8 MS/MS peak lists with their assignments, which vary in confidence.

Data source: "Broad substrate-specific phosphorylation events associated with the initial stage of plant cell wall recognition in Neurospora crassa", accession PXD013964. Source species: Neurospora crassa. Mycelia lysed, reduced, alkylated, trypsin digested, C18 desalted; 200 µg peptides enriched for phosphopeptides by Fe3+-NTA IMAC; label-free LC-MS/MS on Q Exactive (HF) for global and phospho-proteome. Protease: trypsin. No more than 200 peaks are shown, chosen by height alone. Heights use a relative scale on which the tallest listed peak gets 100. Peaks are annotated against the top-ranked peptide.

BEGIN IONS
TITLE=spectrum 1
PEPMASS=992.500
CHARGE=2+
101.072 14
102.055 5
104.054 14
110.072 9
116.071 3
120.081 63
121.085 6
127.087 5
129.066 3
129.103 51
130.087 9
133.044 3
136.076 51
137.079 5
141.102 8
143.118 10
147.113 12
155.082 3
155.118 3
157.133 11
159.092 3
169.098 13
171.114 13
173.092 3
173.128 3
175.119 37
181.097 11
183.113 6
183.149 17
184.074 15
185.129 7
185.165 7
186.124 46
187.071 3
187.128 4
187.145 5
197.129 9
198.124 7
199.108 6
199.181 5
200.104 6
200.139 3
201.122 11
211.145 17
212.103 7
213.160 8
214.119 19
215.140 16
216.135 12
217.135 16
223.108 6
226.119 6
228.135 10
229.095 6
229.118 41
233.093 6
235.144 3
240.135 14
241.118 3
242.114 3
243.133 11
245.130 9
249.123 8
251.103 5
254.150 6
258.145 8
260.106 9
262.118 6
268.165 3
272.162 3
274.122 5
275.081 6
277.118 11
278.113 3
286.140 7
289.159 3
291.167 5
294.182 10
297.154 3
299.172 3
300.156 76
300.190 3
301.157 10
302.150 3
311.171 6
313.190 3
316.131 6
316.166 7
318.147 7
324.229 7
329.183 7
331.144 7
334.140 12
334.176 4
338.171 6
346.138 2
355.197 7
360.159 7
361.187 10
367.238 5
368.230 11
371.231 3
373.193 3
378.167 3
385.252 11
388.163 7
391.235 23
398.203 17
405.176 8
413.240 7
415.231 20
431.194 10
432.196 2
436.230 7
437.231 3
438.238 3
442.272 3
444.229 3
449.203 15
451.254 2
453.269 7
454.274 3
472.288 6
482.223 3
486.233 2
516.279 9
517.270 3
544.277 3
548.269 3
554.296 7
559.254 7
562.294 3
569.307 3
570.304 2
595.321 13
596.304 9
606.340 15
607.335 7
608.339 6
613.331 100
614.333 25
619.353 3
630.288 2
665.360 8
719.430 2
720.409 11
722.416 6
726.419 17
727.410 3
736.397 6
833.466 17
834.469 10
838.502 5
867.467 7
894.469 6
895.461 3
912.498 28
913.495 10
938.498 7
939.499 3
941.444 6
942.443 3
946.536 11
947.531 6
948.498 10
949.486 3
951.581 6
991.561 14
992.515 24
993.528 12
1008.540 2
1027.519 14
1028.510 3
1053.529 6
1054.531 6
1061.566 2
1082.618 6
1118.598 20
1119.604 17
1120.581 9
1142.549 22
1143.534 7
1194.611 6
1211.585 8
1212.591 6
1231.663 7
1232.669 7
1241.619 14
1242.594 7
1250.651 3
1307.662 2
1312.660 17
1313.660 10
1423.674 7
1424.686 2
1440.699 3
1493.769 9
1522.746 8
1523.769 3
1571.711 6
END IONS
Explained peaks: imm(Q) (101.072); imm(M) (104.054); imm(W) (159.092); y1 (175.119); a2 (201.122); b2 (229.118); a3 (272.162); int. AVD (286.140); int. QAV (299.172); b3 (300.156); b3+i (301.157); int. MQA (331.144); int. LMQ (373.193); y3-17 (398.203); b4 (413.240); y3 (415.231); int. DALM (431.194); int. DALM+i (432.196); int. ALMQ (444.229); y4 (516.279); b5 (544.277); y5-18 (595.321); y5-17 (596.304); y5 (613.331); y5+i (614.333); y6 (726.419); y7-17 (895.461); y7 (912.498); y7+i (913.495); y8 (1027.519); y9 (1142.549); y10 (1241.619); y11 (1312.660); y11+i (1313.660)
Assignment: IDALMQAVDDWIPTPE[Methyl]R
Posterior probability: 90%
Modifications: methylation on E16; Measured neutral mass: 1982.985 Da; Order taken from the database: I1-D2, P15-E16

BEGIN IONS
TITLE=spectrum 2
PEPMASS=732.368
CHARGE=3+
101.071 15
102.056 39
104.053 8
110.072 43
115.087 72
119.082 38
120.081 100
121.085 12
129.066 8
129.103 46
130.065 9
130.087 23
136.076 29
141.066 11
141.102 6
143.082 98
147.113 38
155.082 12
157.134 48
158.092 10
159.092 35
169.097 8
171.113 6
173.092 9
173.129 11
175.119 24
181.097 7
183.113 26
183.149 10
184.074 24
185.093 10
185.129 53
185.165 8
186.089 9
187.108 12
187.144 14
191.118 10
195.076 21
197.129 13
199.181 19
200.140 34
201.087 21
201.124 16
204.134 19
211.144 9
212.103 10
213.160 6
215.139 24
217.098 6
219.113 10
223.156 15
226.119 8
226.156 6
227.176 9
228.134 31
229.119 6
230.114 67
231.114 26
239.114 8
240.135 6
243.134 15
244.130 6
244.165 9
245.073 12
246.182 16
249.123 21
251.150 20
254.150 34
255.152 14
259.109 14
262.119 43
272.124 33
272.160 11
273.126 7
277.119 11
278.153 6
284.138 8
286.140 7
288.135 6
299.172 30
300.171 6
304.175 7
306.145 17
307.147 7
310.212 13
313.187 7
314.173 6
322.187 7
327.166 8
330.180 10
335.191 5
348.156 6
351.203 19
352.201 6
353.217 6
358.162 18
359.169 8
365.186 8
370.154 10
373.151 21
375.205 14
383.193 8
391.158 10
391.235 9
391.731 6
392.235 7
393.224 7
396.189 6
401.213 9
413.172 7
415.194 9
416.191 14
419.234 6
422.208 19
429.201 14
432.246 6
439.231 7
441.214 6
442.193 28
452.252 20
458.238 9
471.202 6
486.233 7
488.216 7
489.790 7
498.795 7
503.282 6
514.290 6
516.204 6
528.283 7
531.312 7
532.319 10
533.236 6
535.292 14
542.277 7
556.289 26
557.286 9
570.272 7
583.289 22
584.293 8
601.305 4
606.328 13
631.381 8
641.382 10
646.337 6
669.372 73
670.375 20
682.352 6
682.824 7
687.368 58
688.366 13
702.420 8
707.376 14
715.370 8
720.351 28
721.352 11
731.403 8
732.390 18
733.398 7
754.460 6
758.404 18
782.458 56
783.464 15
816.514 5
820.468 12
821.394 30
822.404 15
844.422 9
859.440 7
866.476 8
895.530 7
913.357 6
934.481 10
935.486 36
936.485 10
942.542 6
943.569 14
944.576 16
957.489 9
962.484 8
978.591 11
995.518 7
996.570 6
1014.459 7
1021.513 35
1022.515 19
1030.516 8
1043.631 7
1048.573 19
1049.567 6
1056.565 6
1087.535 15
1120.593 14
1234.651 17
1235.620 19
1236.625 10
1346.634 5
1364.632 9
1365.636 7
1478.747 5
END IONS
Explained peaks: imm(E) (102.056); imm(M) (104.053); imm(H) (110.072); a2 (115.087); imm(F) (120.081); imm(F)+i (121.085); y1-18 (129.103); y1-17 (130.087); b2 (143.082); y1 (147.113); y2-17 (187.108); y2 (204.134); a3 (244.130); b3 (272.124); b3+i (273.126); int. TFG-18 (288.135); int. NIA (299.172); int. TFG (306.145); int. TFG+i (307.147); int. ALE (314.173); int. AEF (348.156); y3 (351.203); int. ITH (352.201); int. LED (358.162); int. LED+i (359.169); int. THM (370.154); int. EFN-18 (373.151); int. FNI (375.205); int. EFN (391.158); int. ALED (429.201); int. SITH (439.231); y4 (452.252); int. THMT (471.202); b5-17 (516.204); b5 (533.236); y5 (583.289); y5+i (584.293); y12(2+) (682.824); y6 (720.351); y6+i (721.352); y7 (821.394); y7+i (822.404); y8 (934.481); y8+i (935.486); y8+2i (936.485); y9 (1021.513); y9+i (1022.515); y10 (1120.593); y11 (1235.620); y11+i (1236.625); y12-18 (1346.634); y12 (1364.632); y12+i (1365.636)
Assignment: AAEFNIALEDVSITHMTFGK with an M+1 precursor
Posterior probability: 95%
Modifications: none; Measured neutral mass: 2194.082 Da (M+1 peak); Order taken from the database: F4-N5, I6-L8

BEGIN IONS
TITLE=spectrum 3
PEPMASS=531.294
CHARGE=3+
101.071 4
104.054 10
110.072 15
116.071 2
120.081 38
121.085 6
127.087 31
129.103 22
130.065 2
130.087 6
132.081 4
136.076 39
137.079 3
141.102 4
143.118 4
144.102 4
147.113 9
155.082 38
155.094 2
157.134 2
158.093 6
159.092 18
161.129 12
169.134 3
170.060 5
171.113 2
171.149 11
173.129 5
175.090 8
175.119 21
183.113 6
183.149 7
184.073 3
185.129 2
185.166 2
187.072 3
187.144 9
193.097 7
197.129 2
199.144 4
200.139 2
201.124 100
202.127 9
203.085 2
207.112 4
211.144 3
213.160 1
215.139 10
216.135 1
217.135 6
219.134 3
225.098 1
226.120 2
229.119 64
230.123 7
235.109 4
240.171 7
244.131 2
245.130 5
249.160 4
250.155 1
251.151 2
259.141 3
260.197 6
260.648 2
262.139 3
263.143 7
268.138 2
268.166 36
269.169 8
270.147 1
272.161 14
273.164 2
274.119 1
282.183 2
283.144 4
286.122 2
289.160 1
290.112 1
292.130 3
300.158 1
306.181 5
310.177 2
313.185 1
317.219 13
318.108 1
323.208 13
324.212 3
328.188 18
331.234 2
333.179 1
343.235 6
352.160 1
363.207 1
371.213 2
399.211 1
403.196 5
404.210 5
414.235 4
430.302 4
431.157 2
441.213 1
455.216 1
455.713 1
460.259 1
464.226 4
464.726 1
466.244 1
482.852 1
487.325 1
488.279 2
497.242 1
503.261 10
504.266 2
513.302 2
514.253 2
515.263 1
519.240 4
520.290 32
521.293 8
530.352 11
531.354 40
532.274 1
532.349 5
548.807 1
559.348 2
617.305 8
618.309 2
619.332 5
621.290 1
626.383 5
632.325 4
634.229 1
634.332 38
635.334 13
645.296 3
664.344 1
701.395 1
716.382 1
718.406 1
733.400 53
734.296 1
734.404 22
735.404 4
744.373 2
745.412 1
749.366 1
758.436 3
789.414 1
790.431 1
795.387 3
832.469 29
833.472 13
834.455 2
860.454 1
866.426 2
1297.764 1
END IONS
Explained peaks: y1-18 (129.103); y1-17 (130.087); imm(Y) (136.076); imm(Y)+i (137.079); y1 (147.113); b2 (187.072); y2-18 (244.131); y2 (262.139); y3 (333.179); y4 (404.210); b4 (414.235); b5 (513.302); y5 (519.240); b6 (626.383); y6 (632.325); y7 (795.387); y8 (866.426)
Assignment: ADKVVIVAYLDAADK with an M+1 precursor
Posterior probability: 90%
Modifications: none; Measured neutral mass: 1590.860 Da (M+1 peak); Order taken from the database: A1-D2, K3-V4

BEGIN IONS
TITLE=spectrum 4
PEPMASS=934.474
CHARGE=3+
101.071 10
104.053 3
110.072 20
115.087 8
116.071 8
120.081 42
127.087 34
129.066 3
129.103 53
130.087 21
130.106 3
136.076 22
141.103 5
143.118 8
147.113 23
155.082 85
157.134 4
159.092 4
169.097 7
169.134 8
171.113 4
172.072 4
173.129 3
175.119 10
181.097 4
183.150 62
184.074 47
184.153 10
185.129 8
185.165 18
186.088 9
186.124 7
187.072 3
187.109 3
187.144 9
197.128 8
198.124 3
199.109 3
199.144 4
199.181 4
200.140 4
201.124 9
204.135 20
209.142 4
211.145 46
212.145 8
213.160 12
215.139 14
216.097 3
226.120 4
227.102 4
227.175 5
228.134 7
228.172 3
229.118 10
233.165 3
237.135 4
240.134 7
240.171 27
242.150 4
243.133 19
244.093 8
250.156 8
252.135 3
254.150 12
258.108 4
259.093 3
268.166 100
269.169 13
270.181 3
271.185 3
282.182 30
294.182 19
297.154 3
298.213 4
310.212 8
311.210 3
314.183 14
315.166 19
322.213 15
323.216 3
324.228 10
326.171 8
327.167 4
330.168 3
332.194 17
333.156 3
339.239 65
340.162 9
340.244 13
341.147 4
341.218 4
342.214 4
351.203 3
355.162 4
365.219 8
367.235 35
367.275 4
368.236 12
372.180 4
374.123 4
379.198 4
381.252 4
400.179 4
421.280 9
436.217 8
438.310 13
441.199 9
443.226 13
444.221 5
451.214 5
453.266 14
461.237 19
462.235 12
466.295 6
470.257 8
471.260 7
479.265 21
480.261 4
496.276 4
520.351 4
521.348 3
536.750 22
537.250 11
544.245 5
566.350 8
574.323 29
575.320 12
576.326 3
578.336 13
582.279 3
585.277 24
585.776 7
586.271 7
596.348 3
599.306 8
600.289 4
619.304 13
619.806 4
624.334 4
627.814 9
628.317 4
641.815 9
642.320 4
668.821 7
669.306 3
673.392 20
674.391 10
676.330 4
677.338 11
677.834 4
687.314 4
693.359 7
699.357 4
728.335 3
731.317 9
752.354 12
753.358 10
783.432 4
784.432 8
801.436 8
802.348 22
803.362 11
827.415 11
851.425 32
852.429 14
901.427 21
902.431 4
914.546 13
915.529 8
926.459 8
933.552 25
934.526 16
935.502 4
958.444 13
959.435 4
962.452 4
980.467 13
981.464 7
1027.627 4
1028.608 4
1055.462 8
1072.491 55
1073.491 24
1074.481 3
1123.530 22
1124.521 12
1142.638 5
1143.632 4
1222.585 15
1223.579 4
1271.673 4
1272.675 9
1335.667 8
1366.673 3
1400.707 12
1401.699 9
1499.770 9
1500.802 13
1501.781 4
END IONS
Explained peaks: imm(F) (120.081); y1-18 (129.103); y1-17 (130.087); y1-18+i (130.106); y1 (147.113); int. AVG (228.134); y4(2+) (240.134); int. VAV (270.181); int. PIA (282.182); y2 (294.182); int. GEK-18 (297.154); int. IAI (298.213); int. GEK (315.166); int. NAF (333.156); y3 (365.219); int. VE[Methyl]E (372.180); b9(2+) (451.214); y4 (479.265); b11(2+) (536.750); b11(2+)+i (537.250); y5 (578.336); b12(2+) (585.277); b12(2+)+i (585.776); b13(2+) (641.815); b13(2+)+i (642.320); b14-17(2+) (668.821); y6-17 (676.330); b14(2+) (677.338); b14(2+)+i (677.834); y6 (693.359); b7 (731.317); b8 (802.348); y8 (851.425); y8+i (852.429); b9 (901.427); b9+i (902.431); b10 (958.444); y9-18 (962.452); y9 (980.467); y9+i (981.464); b11-17 (1055.462); b11 (1072.491); b11+i (1073.491); y10 (1123.530); y11 (1222.585); y11+i (1223.579); y24(2+) (1271.673); y12 (1335.667); y14-18 (1501.781)
Assignment: DSGEKDVAVGNPIAILVE[Methyl]EGTDVNAFK
Posterior probability: 90%
Modifications: methylation on E18; Measured neutral mass: 2800.400 Da; Order taken from the database: D1-G3, E4-V7, G20-T21

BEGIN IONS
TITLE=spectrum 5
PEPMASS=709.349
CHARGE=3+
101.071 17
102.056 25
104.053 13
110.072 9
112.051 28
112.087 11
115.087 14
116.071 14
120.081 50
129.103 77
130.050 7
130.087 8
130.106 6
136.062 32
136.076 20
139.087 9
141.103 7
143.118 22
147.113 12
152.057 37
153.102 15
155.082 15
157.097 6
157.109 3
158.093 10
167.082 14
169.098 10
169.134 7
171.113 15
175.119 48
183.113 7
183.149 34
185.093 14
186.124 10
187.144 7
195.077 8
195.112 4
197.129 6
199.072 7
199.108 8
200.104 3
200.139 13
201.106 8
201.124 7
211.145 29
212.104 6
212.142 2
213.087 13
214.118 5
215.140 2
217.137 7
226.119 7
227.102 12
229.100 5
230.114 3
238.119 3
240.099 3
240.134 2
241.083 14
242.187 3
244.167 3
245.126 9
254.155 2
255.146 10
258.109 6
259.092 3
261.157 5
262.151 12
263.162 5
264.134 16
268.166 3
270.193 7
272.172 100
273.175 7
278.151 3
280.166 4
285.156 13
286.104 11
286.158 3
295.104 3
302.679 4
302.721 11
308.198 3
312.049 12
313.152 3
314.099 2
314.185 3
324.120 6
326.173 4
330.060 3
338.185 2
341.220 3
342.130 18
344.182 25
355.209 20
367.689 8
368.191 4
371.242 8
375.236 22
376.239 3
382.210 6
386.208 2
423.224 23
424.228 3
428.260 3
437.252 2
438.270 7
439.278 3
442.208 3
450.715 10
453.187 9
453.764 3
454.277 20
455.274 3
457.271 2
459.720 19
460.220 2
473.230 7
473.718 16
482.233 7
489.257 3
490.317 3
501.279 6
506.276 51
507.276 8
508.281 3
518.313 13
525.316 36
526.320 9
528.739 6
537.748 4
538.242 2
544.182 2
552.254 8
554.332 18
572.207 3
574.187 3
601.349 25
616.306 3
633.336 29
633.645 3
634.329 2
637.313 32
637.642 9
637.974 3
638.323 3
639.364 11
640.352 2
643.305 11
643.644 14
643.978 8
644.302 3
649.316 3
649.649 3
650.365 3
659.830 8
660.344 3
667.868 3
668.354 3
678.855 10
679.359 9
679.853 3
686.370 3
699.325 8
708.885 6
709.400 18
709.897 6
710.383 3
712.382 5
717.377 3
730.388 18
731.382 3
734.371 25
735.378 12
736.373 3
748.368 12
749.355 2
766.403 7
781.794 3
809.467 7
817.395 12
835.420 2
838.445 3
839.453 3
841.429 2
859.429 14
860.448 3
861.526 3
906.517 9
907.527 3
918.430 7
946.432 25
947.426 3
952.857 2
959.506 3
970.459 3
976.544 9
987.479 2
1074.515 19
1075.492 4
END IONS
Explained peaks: imm(M) (104.053); imm(R-17) (112.087); imm(F) (120.081); y1-18 (157.109); y1-17 (158.093); y1 (175.119); b2-64 (185.093); y3(2+) (186.124); y2-17 (255.146); y5(2+) (263.162); y2 (272.172); y2+i (273.175); y3 (371.242); y4 (428.260); y9(2+) (453.764); y5 (525.316); y5+i (526.320); y6 (639.364); y13(2+) (667.868); y8 (809.467); y9 (906.517); y9+i (907.527)
Assignment: TM[Oxidation]SSNPGTPPFSPGLNPGVPR
Posterior probability: 65%
Other candidates: TMSSNP[Oxidation]GTPPFSPGLNPGVPR [10%]; something unlisted [25%]
Measured neutral mass: 2125.025 Da

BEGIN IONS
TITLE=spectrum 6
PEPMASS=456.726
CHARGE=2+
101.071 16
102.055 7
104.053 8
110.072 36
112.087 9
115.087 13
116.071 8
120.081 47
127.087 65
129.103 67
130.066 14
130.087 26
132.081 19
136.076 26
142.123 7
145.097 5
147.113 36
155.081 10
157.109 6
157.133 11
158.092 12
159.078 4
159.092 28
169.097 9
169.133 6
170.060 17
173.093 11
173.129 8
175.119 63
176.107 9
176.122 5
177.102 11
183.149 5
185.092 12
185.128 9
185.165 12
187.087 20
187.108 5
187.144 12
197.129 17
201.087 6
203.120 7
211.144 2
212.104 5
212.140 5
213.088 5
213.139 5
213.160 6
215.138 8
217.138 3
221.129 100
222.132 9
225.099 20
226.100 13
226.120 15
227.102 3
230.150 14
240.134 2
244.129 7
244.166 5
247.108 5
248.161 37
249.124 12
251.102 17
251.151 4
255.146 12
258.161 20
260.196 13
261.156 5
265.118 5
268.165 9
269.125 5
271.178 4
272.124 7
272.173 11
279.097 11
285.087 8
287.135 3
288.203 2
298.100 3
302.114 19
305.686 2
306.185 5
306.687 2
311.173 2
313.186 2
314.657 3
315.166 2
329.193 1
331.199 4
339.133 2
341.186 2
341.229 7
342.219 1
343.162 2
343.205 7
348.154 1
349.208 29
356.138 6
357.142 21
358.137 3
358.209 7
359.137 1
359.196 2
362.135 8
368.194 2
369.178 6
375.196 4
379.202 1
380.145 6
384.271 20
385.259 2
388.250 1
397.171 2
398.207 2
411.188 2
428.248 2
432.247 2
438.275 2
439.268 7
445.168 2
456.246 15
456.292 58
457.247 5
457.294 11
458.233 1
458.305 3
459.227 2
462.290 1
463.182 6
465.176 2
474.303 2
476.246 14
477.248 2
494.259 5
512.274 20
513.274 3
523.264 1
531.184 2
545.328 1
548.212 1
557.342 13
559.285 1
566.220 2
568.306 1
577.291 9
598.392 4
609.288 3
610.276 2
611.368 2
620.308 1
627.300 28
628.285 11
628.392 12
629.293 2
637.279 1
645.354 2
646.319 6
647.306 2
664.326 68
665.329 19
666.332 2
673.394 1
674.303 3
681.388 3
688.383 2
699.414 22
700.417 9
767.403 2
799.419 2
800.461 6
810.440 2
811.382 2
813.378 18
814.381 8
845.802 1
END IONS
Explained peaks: imm(E) (102.055); imm(R-17) (112.087); imm(F) (120.081); y1-18 (157.109); y1-17 (158.092); y1 (175.119); y1+i (176.122); a2 (221.129); a2+i (222.132); b2 (249.124); y2-17 (287.135); y3 (375.196); y4-18 (458.233); y4 (476.246); y4+i (477.248); y5-18 (559.285); y5 (577.291); b6 (609.288); y6-18 (646.319); y6-17 (647.306); y6 (664.326); y6+i (665.329); y6+2i (666.332)
Assignment: TFSTTAER
Posterior probability: 90%
Modifications: none; Measured neutral mass: 911.437 Da; Order taken from the database: T1-F2
Looks chimeric with: VWDYTTK (2+, m/z 456.73): y1 (147.113); y2 (248.161); y3 (349.208); y4 (512.274); y5 (627.300); y6 (813.378)

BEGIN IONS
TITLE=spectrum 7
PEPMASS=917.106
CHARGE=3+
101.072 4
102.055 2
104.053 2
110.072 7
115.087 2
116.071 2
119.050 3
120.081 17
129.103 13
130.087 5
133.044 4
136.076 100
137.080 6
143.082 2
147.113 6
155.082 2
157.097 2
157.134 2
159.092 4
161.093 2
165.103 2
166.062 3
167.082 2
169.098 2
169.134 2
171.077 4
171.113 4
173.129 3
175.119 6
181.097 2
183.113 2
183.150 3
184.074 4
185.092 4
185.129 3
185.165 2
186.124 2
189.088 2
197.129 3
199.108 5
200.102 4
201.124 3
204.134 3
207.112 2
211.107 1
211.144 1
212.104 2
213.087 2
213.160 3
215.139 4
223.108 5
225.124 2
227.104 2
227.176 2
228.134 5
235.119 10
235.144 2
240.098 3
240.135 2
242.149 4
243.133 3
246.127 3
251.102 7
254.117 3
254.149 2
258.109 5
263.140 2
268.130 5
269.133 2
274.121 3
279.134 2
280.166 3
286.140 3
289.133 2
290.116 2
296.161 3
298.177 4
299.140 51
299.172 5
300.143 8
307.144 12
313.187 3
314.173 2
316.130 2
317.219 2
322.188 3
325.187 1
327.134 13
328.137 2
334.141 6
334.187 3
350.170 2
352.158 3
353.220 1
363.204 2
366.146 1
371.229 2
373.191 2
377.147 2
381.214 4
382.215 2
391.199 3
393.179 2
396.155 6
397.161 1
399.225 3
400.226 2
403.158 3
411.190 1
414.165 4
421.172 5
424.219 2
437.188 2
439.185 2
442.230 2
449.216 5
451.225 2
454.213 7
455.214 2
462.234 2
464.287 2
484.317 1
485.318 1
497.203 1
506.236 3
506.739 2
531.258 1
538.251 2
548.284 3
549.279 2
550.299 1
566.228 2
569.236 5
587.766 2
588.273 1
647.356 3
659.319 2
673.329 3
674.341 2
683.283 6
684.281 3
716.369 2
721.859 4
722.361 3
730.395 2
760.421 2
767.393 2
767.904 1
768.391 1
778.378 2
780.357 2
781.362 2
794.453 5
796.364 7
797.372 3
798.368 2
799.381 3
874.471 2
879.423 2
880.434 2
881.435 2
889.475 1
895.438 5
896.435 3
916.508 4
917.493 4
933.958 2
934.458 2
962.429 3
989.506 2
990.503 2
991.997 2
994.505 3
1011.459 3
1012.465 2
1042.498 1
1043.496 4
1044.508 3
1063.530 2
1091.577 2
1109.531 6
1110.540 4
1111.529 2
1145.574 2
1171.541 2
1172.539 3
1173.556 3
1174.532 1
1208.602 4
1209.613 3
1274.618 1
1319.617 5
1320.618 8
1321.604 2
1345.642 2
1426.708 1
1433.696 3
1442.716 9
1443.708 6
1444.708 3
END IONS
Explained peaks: imm(Q) (101.072); imm(E) (102.055); imm(H) (110.072); imm(F) (120.081); y1-18 (129.103); y1-17 (130.087); imm(C(cam)) (133.044); imm(Y) (136.076); imm(Y)+i (137.080); y1 (147.113); int. AL-28 (157.134); int. ST-28 (161.093); int. ST-18 (171.077); int. AL (185.129); int. VL-28 (185.165); int. ST (189.088); int. EP-28 (199.108); int. QA (200.102); int. VL (213.160); int. LE-28 (215.139); int. YS-28 (223.108); int. LE-18 (225.124); int. EP (227.104); int. VQ (228.134); int. PH (235.119); int. YV-28 (235.144); int. LE (243.133); int. YS (251.102); int. YV (263.140); y2-18 (289.133); y2-17 (290.116); int. ALE-18 (296.161); a2 (299.140); int. VQA (299.172); a2+i (300.143); y2 (307.144); int. QAL (313.187); int. ALE (314.173); b2 (327.134); b2+i (328.137); int. PHV (334.187); int. SYV (350.170); int. NDF (377.147); int. YVQ (391.199); b3-18 (396.155); b3-18+i (397.161); b3 (414.165); y3-17 (437.188); int. YSTS (439.185); int. QALE (442.230); int. PHVD (449.216); y3 (454.213); y3+i (455.214); int. YVQA (462.234); b4-18 (497.203); int. PHVDV (548.284); y4 (569.236); int. PHVDVV (647.356); y11(2+) (673.329); y5 (683.283); y5+i (684.281); y12(2+) (721.859); y12(2+)+i (722.361); y6 (796.364); y6+i (797.372); y6+2i (798.368); y7 (895.438); y7+i (896.435); y16-17(2+) (933.958); y16-17(2+)+i (934.458); y17(2+) (991.997); y8 (994.505); y9 (1109.531); y9+i (1110.540); y10 (1208.602); y10+i (1209.613); y12 (1442.716); y12+i (1443.708); y12+2i (1444.708)
Assignment: YYSTSYVQALEPHVDVVLNDFC[Carbamidomethyl]K with an M+2 precursor
Posterior probability: 95%
Other candidates: YYSTSYVQ[Deamidated]ALEPHVDVVLNDFC[Carbamidomethyl]K with an M+1 precursor [5%]
Modifications: carbamidomethylation on C22; Measured neutral mass: 2748.296 Da (M+2 peak); Order taken from the database: T4-Y6, V7-E11

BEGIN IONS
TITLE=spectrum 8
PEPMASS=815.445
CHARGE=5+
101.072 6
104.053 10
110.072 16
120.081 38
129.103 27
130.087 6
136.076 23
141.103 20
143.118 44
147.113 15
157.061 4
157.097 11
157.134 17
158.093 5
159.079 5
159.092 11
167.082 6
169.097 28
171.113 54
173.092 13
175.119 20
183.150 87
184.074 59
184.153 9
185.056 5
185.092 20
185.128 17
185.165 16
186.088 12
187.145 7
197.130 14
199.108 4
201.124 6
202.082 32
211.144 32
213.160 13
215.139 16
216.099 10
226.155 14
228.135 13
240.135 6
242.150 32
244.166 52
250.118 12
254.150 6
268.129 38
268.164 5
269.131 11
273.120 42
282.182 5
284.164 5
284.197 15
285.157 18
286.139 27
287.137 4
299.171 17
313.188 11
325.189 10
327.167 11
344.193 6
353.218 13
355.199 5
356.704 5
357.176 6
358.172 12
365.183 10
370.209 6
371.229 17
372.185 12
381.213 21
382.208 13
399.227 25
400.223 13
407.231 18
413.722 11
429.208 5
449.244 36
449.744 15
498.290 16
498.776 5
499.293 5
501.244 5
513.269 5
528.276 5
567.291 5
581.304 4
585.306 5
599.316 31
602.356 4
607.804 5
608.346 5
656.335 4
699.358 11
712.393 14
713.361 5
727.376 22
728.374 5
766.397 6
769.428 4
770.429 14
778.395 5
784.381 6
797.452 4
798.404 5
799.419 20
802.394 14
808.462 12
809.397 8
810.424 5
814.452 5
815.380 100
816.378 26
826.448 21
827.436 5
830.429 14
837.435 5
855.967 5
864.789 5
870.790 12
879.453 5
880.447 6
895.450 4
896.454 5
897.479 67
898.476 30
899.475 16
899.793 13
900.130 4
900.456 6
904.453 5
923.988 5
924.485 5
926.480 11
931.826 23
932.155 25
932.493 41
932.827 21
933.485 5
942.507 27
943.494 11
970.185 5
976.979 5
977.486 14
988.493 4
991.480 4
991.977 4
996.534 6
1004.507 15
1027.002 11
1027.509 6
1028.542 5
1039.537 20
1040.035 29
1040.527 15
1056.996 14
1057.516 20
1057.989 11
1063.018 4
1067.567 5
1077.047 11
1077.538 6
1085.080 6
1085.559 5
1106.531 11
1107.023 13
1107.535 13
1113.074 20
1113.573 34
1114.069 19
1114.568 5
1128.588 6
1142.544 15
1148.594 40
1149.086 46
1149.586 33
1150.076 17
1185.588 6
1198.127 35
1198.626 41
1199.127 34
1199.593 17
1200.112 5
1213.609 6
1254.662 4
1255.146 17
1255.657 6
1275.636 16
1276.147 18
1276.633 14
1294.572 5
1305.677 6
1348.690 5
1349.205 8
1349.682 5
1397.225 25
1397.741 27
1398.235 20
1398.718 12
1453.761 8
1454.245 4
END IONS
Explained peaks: imm(Q) (101.072); imm(H) (110.072); imm(F) (120.081); y1-18 (129.103); y1-17 (130.087); imm(Y) (136.076); a2 (143.118); y1 (147.113); b2 (171.113); y2-18 (226.155); b3 (242.150); y2 (244.166); int. PST-18 (268.129); int. VAP (268.164); int. PST-18+i (269.131); int. APL (282.182); int. IVA (284.197); int. NAV (285.157); int. PST (286.139); int. ASQ (287.137); int. AIN (299.171); b4 (313.188); int. AASQ (358.172); int. AINA (370.209); b5-18 (382.208); int. LPST (399.227); b5 (400.223); y3 (407.231); int. PSTIV (498.290); int. PSTIV+i (499.293); int. HSLY (501.244); b6 (528.276); b7-18 (581.304); b7 (599.316); b8 (712.393); y6-17 (727.376); y6-17+i (728.374); y13(2+) (770.429); b9 (826.448); y7-18 (827.436); b10-17 (880.447); b10 (897.479); b10+i (898.476); b10+2i (899.475); y16(2+) (923.988); y16(2+)+i (924.485); y25(3+) (931.826); y25(3+)+i (932.155); y25(3+)+2i (932.493); y25(3+)+3i (932.827); y8 (942.507); b11 (996.534); y18(2+) (1039.537); y18(2+)+i (1040.035); y19(2+) (1113.074); y19(2+)+i (1113.573); y19(2+)+2i (1114.069); y19(2+)+3i (1114.568); y20(2+) (1148.594); y20(2+)+i (1149.086); y20(2+)+2i (1149.586); y21(2+) (1198.127); y21(2+)+i (1198.626); y21(2+)+2i (1199.127); y22(2+) (1254.662); y24(2+) (1348.690); y25(2+) (1397.225); y26(2+) (1453.761)
Assignment: VAAASQAINAVAPLPSTIVAFAC[Carbamidomethyl]HAVNVLRDPTHSLYPK with an M+3 precursor
Posterior probability: 99%
Modifications: carbamidomethylation on C23; Measured neutral mass: 4072.189 Da (M+3 peak); Order taken from the database: V1-A2, A12-P13, S16-T17, A22-C23, H24-V26, N27-D31, P32-L36